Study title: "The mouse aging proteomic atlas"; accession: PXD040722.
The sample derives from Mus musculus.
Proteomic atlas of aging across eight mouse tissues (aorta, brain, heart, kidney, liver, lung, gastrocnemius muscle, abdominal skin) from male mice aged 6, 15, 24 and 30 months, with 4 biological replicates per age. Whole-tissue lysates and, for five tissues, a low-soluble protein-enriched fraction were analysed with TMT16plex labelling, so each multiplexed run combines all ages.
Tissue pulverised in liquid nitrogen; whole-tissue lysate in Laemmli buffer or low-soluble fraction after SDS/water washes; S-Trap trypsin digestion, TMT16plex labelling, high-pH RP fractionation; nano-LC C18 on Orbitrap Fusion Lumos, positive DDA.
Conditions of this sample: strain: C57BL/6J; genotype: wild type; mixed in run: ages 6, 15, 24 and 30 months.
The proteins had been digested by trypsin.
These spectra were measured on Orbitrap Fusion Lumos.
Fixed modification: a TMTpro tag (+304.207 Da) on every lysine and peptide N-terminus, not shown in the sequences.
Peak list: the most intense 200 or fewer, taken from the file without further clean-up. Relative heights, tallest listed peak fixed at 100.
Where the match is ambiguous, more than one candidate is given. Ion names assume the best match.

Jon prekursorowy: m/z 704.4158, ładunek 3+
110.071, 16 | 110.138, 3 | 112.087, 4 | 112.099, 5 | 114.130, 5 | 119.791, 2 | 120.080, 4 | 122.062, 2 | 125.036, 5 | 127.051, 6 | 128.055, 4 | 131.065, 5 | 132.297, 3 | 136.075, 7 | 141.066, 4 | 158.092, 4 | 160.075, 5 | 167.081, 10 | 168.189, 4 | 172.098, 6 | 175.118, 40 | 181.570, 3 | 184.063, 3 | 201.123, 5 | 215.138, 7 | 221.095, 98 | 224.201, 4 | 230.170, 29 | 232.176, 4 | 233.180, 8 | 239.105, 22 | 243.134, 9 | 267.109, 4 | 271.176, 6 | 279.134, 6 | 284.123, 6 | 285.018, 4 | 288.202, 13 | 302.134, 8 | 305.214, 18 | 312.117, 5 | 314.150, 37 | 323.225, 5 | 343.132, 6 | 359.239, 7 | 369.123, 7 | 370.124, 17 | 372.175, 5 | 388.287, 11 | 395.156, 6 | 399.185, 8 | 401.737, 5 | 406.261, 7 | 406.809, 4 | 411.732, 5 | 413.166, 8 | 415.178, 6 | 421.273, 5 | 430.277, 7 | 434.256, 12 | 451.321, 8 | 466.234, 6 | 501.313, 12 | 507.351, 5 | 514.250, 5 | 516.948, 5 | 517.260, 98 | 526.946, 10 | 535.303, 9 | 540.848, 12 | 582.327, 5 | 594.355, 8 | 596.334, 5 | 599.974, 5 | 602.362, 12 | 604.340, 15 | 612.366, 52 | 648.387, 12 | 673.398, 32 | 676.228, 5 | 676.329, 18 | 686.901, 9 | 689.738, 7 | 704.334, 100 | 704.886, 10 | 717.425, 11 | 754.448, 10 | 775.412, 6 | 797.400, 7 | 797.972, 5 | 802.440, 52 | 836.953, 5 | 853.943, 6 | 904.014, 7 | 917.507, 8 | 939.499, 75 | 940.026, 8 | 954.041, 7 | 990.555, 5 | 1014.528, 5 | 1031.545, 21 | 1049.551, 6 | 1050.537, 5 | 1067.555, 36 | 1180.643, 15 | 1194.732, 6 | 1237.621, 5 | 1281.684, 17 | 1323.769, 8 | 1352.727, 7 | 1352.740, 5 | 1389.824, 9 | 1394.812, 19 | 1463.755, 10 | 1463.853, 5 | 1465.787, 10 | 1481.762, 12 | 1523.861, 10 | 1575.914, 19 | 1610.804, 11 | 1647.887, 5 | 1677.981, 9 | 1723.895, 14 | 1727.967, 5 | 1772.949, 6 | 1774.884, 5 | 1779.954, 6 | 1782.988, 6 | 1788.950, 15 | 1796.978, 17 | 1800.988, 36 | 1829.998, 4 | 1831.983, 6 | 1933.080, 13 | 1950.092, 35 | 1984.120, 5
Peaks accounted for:
112.087 imm R-NH3
158.092 y1-NH3
175.118 y1
271.176 y2-NH3
288.202 y2
305.214 tag ion
406.261 a1
434.256 b1
535.303 b2
540.848 b4++
604.340 y5
648.387 b3
717.425 y6
754.448 b8++
797.972 b9++
904.014 b11-NH3++
917.507 y8
1014.528 y9-NH3
1031.545 y9
1194.732 b5
1323.769 b6
1394.812 b7
1463.853 y10
1677.981 y12
Top hit: ETLKNEALSTQLR (99%)
Mods: only the fixed ones
Elemental formula: C79[13C]14H161N21[15N]4O29
Theoretical neutral mass: 2110.2243 Da
Precursor mass error: +0.6 ppm
Backbone bonds with an ion: 11 of 12
Protein: Glutamine--tRNA ligase (Qars1, Q8BML9)
Organism: Mus musculus
Measured neutral mass: 2110.226 Da